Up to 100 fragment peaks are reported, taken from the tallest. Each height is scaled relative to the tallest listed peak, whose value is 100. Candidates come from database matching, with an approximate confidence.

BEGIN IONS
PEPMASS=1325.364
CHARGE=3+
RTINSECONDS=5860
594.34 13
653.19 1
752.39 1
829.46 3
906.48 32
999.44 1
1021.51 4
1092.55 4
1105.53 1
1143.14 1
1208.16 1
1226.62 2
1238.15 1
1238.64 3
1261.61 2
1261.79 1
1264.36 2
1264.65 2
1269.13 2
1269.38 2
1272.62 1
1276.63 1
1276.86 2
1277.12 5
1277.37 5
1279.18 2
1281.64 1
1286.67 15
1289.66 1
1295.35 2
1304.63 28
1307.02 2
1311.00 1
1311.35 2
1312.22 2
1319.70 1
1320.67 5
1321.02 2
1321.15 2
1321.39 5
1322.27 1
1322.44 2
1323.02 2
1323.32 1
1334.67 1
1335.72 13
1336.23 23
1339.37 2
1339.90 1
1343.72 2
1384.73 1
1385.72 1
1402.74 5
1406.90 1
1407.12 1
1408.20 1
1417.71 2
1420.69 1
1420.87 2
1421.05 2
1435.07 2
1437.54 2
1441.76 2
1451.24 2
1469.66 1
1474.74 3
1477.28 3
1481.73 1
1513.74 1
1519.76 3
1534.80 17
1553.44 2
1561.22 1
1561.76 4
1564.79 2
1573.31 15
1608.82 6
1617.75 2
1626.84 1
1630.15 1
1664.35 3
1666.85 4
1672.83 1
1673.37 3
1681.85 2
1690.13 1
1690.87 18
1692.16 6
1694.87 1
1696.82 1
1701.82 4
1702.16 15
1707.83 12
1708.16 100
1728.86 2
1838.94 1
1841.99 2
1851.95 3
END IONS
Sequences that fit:
- ALIGFQQAPFSELPPPIHVLQESGLPDADPSQPPGAPR (prob. 90%)
Elemental formula: C181H277N47O54 | Theoretical neutral mass: 3973.0374 Da | Share of listed intensity explained: 48% | Cleavages seen: 17 of 37 | From protein: PHD and RING finger domain-containing protein 1 (Phrf1, A6H619) | Order taken from the database: A1-I3, G4-Q7, P9-F10, S11-E12, P15-E22, P26-D27, P30-S31, P33-A36, P37-R38
Peaks accounted for:
- 594.34: y6
- 906.48: y9
- 1021.51: y10
- 1092.55: y11
- 1304.63: y13
- 1417.71: y14
- 1474.74: y15
- 1561.76: y16
- 1238.15: y24++
- 1286.67: y25++
- 1451.24: y28++
- 1573.31: y30++
- 1608.82: y31++
- 1838.94: y35++
- 829.46: b8
- 1289.66: b12
- 1402.74: b13
- 1279.18: b24++
- 1335.72: b25++
- 1441.76: b27++
- 1477.28: b28++
- 1534.80: b29++
- 1626.84: b31++
- 1690.87: b32++
- 1851.95: b36++
- 1564.79: y30-NH3++
- 1664.35: y32-NH3++
- 1384.73: b13-H2O
- 1385.72: b13-NH3
- 1681.85: b32-H2O++
- 1238.64: y24++ isotope
- 1336.23: b25++ isotope

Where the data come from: Species sampled: Mus musculus. Proteolysis was carried out with trypsin. Measured on Orbitrap Fusion Lumos (CID).